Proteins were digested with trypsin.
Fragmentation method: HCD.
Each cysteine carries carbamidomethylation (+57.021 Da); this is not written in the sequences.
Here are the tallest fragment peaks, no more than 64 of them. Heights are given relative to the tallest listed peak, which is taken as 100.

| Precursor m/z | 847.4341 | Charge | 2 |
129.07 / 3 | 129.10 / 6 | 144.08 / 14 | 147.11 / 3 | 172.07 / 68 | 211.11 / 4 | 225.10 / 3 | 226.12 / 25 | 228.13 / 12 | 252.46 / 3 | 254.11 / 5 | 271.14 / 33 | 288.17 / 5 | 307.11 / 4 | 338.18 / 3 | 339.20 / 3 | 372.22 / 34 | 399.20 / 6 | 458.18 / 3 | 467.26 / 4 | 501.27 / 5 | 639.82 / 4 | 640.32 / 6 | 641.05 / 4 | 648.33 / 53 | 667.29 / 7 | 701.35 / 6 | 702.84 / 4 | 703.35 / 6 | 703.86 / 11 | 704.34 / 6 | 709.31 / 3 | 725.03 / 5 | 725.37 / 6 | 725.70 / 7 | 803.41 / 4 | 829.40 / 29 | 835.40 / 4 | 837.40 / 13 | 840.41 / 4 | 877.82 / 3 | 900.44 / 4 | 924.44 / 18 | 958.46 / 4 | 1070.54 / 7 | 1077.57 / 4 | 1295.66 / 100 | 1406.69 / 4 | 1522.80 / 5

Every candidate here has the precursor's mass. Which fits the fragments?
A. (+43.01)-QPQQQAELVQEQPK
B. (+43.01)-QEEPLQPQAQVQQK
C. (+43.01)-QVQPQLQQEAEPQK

C

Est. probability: 90%
Fragment matches: 1295.66 -> y11; 172.07 -> b1; 648.33 -> y11²⁺; 372.22 -> y3; 271.14 -> b2; 829.40 -> y7; 226.12 -> QP internal; 144.08 -> a1; 228.13 -> VQ internal; 703.86 -> y12-NH3²⁺; 1070.54 -> y9; 703.35 -> y12-H2O²⁺; 129.10 -> y1-H2O; 399.20 -> b3; 701.35 -> y6; 254.11 -> b2-NH3; 1522.80 -> y13; 501.27 -> y4; 467.26 -> QPQL internal; 1406.69 -> y12-NH3; 639.82 -> y11-NH3²⁺; 339.20 -> PQL internal; 147.11 -> y1